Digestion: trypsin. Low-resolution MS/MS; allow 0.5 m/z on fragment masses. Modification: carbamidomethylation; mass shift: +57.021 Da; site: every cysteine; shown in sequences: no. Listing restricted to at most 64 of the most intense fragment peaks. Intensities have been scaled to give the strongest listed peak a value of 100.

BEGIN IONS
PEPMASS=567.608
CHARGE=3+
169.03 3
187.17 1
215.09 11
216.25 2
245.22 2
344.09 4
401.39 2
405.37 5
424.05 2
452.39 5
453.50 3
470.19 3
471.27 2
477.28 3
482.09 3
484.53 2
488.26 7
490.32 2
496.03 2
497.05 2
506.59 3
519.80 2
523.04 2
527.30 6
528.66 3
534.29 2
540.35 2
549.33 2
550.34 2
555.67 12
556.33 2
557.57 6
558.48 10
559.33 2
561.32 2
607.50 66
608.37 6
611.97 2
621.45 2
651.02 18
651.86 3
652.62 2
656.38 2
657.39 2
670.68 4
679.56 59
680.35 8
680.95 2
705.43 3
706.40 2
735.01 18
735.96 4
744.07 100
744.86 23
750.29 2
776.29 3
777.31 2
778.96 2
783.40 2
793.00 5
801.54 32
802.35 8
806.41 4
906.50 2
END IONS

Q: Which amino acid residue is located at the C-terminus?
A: R, arginine.

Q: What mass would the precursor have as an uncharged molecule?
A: Applying (m/z − 1.00728) × 3 yields 1699.802 Da.

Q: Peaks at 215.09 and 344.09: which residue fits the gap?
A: They sit 129.00 apart, and that matches glutamate (E) (residue mass 129.04).

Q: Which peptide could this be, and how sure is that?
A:
#1 VDEGSPAEAAGLKEGDR, 99%

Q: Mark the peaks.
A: 558.48 = y11(2+); 607.50 = y12(2+); 651.02 = y13(2+); 679.56 = y14(2+); 744.07 = y15(2+); 801.54 = y16(2+); 215.09 = b2; 344.09 = b3; 488.26 = b5; 656.38 = b7; 735.01 = y15-H2O(2+); 470.19 = b5-H2O